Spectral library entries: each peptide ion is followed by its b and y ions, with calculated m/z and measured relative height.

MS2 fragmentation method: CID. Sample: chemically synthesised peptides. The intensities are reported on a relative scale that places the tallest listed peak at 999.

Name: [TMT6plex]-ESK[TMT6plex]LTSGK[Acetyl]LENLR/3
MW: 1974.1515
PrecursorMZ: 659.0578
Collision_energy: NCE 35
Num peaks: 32
288.2030 40 y2
359.2128 150 b1
402.2459 509 y3
436.2534 20 y7++
446.2448 60 b2
458.7970 200 b4++
479.7694 30 y8++
509.3209 350 b5++
530.2933 20 y9++
531.2885 140 y4
552.8369 190 b6++
581.3476 170 b7++
586.8353 50 y10++
644.3726 569 y5
666.4004 699 b8++
722.9424 400 b9++
765.4643 110 y11++
787.4637 999 b10++
803.5027 20 b3
808.9803 629 y12++
814.4781 90 y6
844.4852 789 b11++
871.4996 180 y7
901.0272 440 b12++
916.5868 40 b4
958.5316 270 y8
1017.6345 20 b5
1059.5793 170 y9
1104.6665 10 b6
1161.6880 50 b7
1172.6633 100 y10
1331.7935 10 b8

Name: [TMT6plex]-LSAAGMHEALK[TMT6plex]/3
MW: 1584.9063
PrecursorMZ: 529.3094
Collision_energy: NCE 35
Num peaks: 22
343.2543 30 b1
376.2757 500 y1
413.7528 290 y5++
430.2863 20 b2
449.2443 539 b7++
479.2731 40 y6++
489.3598 619 y2
501.3234 70 b3
507.7838 80 y7++
513.7656 999 b8++
543.3024 30 y8++
549.2842 989 b9++
560.3969 919 y3
572.3605 60 b4
578.8209 20 y9++
605.8262 140 b10++
622.3370 40 y10++
629.3820 260 b5
689.4395 649 y4
760.4225 829 b6
826.4984 50 y5
897.4814 20 b7

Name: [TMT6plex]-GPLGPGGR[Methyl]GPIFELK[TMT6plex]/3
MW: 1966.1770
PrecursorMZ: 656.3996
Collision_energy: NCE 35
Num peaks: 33
188.6415 10 y1++
287.1917 160 b1
376.2757 320 y1
383.2390 70 y4++
384.2444 50 b2
468.2849 350 b8++
488.3075 170 y6++
489.3598 639 y2
497.3285 460 b3
516.8182 100 y7++
545.3220 40 b10++
554.3500 410 b4
601.8766 160 y8++
618.4024 360 y3
630.3873 90 y9++
651.4027 110 b5
675.3982 70 b12++
707.4244 300 y11++
708.4242 240 b6
735.9351 380 y12++
739.9195 739 b13++
765.4457 679 b7
792.4772 80 y13++
796.4615 210 b14++
841.0035 999 y14++
878.5549 100 y5
935.5624 30 b8
975.6076 410 y6
1032.6292 370 y7
1202.7207 20 b11
1316.7888 10 y10
1478.8317 10 b13
1591.9158 10 b14

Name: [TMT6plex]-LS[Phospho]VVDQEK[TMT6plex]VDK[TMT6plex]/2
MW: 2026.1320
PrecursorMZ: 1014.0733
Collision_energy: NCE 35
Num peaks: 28
343.2543 110 b1
376.2757 999 y1
491.3027 130 y2
510.2526 50 b2
590.3711 80 y3
602.8687 240 y6++
609.3210 20 b3
660.3822 70 y7++
708.3895 160 b4
709.9164 60 y8++
719.3914 50 b8++
759.4506 70 y9++
768.9256 100 b9++
823.4164 320 b5
826.4390 689 b10++
842.9498 130 y10++
947.6290 370 y4
951.4750 490 b6
1076.6716 150 y5
1080.5176 120 b7
1204.7301 969 y6
1319.7571 220 y7
1418.8256 150 y8
1437.7755 30 b8
1517.8939 170 y9
1536.8439 60 b9
1651.8708 529 b10
1684.8923 20 y10

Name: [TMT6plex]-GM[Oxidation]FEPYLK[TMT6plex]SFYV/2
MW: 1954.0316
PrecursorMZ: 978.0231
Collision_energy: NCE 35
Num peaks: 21
287.1917 30 b1
434.2271 40 b2
574.8313 10 y7++
581.2955 40 b3
710.3381 420 b4
720.9017 410 b8++
761.4132 40 y10++
764.4177 240 b9++
807.3909 50 b5
834.9309 10 y11++
837.9519 609 b10++
872.5079 210 y5
919.4836 999 b11++
970.4542 60 b6
985.5920 80 y6
1083.5382 90 b7
1148.6553 20 y7
1245.7081 849 y8
1374.7506 110 y9
1440.7961 10 b8
1521.8191 80 y10

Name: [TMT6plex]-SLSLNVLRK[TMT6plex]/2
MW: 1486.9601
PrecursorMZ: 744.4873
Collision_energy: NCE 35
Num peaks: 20
317.2022 341 b1
372.7683 12 y4++
376.2757 999 y1
429.7898 35 y5++
430.2863 329 b2
486.3318 82 y6++
517.3184 435 b3
529.8478 82 y7++
532.3768 165 y2
556.8531 364 b8++
586.3898 129 y8++
630.4024 411 b4
645.4609 200 y3
843.5137 388 b6
858.5723 353 y5
956.5978 341 b7
971.6563 259 y6
1058.6884 564 y7
1112.6989 599 b8
1171.7725 306 y8